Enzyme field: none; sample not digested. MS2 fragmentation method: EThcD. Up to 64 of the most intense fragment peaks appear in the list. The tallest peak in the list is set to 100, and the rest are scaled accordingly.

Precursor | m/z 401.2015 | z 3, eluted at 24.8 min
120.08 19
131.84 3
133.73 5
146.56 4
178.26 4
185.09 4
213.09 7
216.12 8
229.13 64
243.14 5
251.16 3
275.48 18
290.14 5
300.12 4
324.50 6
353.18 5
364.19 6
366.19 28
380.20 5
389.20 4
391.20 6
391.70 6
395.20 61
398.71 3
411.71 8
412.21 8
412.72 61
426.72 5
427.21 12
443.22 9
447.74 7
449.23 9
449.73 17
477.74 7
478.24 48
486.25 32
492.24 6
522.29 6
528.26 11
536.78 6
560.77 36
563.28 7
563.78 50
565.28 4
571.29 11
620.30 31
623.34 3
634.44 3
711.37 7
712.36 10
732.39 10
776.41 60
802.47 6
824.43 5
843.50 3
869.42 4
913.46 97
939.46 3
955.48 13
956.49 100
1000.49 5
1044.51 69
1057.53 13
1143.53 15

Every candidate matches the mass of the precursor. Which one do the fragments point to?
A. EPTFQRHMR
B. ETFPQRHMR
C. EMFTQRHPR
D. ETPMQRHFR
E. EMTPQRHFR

Result: B, ETFPQRHMR. The number of matched b, y, c and z ions is 11 for A, 14 for B, 2 for C, 8 for D and 7 for E.

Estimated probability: 99%
Matched peaks:
y3 +HMR	443.22
y5^2 +QR	364.19
y6 +P	824.43
y6^2	412.72
y6^3	275.48
y7^2 +F	486.25
y7^3	324.50
y8^2 +T	536.78
z2 +MR	290.14
z7	955.48
z7^2	478.24
c4	492.24
c5 +Q	620.30
c6 +R	776.41
c7 +H	913.46
c8 +M	1044.51
y7-NH3^2	477.74
y8-NH3^2	528.26
z5+H	712.36
z7+H	956.49
b2-H2O	213.09
immonium F	120.08